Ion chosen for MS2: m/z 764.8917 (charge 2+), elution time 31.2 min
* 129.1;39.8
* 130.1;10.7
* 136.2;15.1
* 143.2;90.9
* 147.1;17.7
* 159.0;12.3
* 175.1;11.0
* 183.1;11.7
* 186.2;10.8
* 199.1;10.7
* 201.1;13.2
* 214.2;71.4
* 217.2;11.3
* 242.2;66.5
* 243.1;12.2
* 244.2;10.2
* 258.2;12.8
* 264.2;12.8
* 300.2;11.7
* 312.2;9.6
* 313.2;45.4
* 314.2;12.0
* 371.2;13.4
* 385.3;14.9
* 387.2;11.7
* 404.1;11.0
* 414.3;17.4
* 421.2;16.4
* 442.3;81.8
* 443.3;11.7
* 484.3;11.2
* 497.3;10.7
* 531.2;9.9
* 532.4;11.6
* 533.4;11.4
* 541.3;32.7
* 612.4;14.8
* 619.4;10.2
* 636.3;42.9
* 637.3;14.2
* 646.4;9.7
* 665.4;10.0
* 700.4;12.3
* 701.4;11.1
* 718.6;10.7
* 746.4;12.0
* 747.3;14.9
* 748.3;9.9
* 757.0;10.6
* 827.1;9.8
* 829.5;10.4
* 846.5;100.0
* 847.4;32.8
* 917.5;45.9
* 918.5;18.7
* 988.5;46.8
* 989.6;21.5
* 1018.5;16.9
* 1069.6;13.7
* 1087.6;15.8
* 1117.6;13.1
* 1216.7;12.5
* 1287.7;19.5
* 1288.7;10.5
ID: (cam)-IAAEVAAPISQC(cam)NK
Assignment confidence: 70%
Annotated peaks: 846.5 = y7, 143.2 = a1, 442.3 = b4, 214.2 = a2, 242.2 = b2, 988.5 = y9, 917.5 = y8, 313.2 = b3, 636.3 = y5, 129.1 = y1-18, 847.4 = y7+i, 541.3 = b5, 989.6 = y9+i, 1287.7 = y12, 918.5 = y8+i, 147.1 = y1, 414.3 = a4, 421.2 = y3, 1087.6 = y10, 612.4 = b6, 637.3 = y5+i, 1069.6 = y10-18, 1216.7 = y11, 443.3 = b4+i, 1288.7 = y12+i, 829.5 = y7-17, 665.4 = b7-18, 531.2 = y4-18

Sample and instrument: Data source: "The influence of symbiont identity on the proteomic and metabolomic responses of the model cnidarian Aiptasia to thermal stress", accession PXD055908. organism=Exaiptasia diaphana. Digestion protease: trypsin. Acquisition details: instrument Orbitrap Fusion Lumos, fragmentation HCD. Fragment masses are of low resolution, good to about 0.5 m/z.